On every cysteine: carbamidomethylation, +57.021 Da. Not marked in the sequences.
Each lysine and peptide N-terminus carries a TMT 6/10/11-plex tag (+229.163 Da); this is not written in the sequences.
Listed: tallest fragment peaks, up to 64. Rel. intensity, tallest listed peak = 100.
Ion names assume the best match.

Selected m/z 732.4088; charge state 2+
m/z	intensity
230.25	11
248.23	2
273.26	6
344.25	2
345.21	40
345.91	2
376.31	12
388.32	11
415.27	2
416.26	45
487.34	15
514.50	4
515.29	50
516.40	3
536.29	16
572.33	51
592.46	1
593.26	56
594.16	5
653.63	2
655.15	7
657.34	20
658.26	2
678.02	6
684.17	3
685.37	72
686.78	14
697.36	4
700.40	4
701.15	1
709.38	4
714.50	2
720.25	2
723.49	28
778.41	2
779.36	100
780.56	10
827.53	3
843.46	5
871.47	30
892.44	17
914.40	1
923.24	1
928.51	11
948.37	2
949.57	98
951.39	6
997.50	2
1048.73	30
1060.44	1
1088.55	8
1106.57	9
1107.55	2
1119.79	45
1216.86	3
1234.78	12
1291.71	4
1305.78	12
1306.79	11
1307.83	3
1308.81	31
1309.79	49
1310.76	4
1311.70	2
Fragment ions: 779.36 y4, 949.57 y6, 685.37 b5, 593.26 y3, 572.33 b4, 515.29 b3, 1119.79 y8, 416.26 b2, 345.21 b1, 1048.73 y7, 871.47 b6, 723.49 precursor-H2O(2+), 657.34 a5, 892.44 y5, 536.29 y2, 487.34 a3, 376.31 y1, 388.32 a2, 928.51 b7, 1088.55 b8, 594.16 y3 isotope, 843.46 a6, 516.40 b3 isotope
Peptide candidates:
  N[Deamidated]AVGIWGCK	99%
Modifications: deamidation on N1
Elemental formula: C60[13C]8H108N14[15N]2O17S
Calculated mass: 1462.8008 Da
Precursor error: +1.5 ppm
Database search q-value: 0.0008
Protein match: Large subunit ribosomal protein L37A (PAPYR_6528, A0ABQ9YMS9)
Residues: 55-63
Organism: Paratrimastix pyriformis

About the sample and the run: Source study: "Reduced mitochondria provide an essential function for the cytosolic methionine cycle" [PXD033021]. The sample is from Paratrimastix pyriformis. Sample conditions: material: cells; tmt channels: differential centrifugation subcellular fractions (LOPIT). Protease used: trypsin. The mass spectrometer used was Orbitrap Fusion, with CID as the fragmentation method. Fragment tolerance: 0.5 m/z.